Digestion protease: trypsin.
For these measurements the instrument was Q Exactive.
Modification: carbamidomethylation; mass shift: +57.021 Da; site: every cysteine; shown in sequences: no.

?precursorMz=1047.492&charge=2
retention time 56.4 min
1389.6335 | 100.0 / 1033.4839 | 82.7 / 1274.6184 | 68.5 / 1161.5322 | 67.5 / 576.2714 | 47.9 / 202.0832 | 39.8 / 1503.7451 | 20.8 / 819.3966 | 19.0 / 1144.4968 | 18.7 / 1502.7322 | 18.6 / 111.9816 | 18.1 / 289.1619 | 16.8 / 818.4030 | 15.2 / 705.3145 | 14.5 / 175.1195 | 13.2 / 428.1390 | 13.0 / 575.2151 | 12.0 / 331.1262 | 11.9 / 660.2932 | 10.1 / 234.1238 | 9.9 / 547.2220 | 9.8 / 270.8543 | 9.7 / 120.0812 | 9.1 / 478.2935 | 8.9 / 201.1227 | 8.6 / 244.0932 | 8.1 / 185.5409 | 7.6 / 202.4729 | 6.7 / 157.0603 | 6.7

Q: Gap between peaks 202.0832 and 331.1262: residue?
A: Observed difference: 129.0430. Matching residue: glutamate (E). Residue mass: 129.0426.

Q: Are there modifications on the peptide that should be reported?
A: No, nothing to report.

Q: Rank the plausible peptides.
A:
  SNENFLDLQSQLEGTENR (99%)

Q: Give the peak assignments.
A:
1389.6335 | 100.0 [y12] / 1033.4839 | 82.7 [y9] / 1274.6184 | 68.5 [y11] / 1161.5322 | 67.5 [y10] / 576.2714 | 47.9 [y5] / 202.0832 | 39.8 [b2] / 1503.7451 | 20.8 [y13 isotope] / 819.3966 | 19.0 [?] / 1144.4968 | 18.7 [y10-NH3] / 1502.7322 | 18.6 [y13] / 111.9816 | 18.1 [?] / 289.1619 | 16.8 [y2] / 818.4030 | 15.2 [y7] / 705.3145 | 14.5 [b6] / 175.1195 | 13.2 [y1] / 428.1390 | 13.0 [b4-NH3] / 575.2151 | 12.0 [b5-NH3] / 331.1262 | 11.9 [b3] / 660.2932 | 10.1 [?] / 234.1238 | 9.9 [?] / 547.2220 | 9.8 [?] / 270.8543 | 9.7 [?] / 120.0812 | 9.1 [immonium F] / 478.2935 | 8.9 [?] / 201.1227 | 8.6 [?] / 244.0932 | 8.1 [NE internal] / 185.5409 | 7.6 [?] / 202.4729 | 6.7 [?] / 157.0603 | 6.7 [?]

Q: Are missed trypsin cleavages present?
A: It has none.

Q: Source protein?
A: LemA (TPE_2495, S5ZQM4, Treponema pedis), residues 132 to 149.

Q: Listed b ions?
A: b2, b3 and b6.

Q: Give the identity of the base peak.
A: The peak at m/z 1389.6335 is assigned to y12, which represents the last 12 residues (DLQSQLEGTENR), charge 1+.